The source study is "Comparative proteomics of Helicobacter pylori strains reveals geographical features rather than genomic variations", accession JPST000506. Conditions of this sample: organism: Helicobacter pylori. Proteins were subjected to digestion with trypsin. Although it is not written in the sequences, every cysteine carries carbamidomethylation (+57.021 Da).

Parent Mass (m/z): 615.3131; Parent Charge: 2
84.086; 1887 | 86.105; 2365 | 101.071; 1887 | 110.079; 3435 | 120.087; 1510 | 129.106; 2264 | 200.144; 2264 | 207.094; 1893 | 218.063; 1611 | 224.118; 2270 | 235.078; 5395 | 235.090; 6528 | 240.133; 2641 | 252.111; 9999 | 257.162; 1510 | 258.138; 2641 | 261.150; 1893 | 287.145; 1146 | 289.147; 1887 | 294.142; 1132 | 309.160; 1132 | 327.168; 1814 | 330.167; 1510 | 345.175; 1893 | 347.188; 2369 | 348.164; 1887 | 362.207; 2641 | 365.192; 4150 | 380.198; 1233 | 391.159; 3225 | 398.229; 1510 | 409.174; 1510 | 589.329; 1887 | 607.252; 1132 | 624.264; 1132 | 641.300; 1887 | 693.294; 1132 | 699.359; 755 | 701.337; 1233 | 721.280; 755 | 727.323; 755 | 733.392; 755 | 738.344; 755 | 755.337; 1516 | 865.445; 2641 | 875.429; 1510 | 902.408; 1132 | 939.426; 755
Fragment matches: 101.071 = imm Q, 224.118 = a2, 235.078 = b2-NH3, 252.111 = b2, 257.162 = y2-H2O, 345.175 = y3-NH3, 347.188 = b3-H2O, 348.164 = b3-NH3, 362.207 = y3, 365.192 = b3, 391.159 = int FEN, 589.329 = y5, 641.300 = b5, 701.337 = y6-NH3, 755.337 = b6, 865.445 = y7
Leading candidate: NHLFENLSQK
Estimated probability: 99%
Other contenders: nothing close
Modified residues: none | Backbone bonds with an ion: 5 of 9 | Source protein: L-serine dehydratase (sdaA, P56072) | Measured neutral mass: 1228.612 Da